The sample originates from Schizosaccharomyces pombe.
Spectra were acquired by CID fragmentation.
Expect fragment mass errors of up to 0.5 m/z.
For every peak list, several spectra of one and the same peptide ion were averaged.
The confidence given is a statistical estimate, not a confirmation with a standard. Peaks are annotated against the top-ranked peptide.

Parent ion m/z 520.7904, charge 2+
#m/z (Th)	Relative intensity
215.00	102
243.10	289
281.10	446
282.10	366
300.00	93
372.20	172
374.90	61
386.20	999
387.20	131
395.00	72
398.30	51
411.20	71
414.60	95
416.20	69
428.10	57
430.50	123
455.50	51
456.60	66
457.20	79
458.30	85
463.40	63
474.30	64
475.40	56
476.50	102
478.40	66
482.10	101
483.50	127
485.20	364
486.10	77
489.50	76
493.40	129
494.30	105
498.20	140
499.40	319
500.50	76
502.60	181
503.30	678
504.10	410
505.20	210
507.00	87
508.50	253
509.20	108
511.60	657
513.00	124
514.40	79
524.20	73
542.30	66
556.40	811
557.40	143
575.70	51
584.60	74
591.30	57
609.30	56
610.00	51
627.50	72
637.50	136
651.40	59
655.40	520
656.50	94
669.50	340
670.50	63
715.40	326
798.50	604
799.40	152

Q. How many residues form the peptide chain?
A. A total of 9 residues.

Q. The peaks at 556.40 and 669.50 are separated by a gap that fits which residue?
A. Taking the difference yields 113.10, in agreement with leucine or isoleucine (L/I), residue mass 113.08.

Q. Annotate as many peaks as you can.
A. 386.20 y3 +PNR, 499.40 y4 +L, 556.40 y5 +G, 669.50 y6 +L, 798.50 y7 +E, 243.10 b2 +LE, 372.20 b3 +E, 485.20 b4 +L, 542.30 b5 +G, 655.40 b6 +L, 651.40 y6-H2O, 511.60 p-H2O++, 387.20 y3 iso1, 486.10 b4 iso1, 500.50 y4 iso1, 557.40 y5 iso1, 656.50 b6 iso1, 670.50 y6 iso1, 799.40 y7 iso1

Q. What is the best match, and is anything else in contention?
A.
- LEELGLPNR - 99%

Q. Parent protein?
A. Uncharacterized protein C30D11.11 (SPAC30D11.11, Q09910), residues 59 to 67.

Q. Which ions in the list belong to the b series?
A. b2, b3, b4, b5 and b6.

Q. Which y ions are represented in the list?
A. y3, y4, y5, y6 and y7.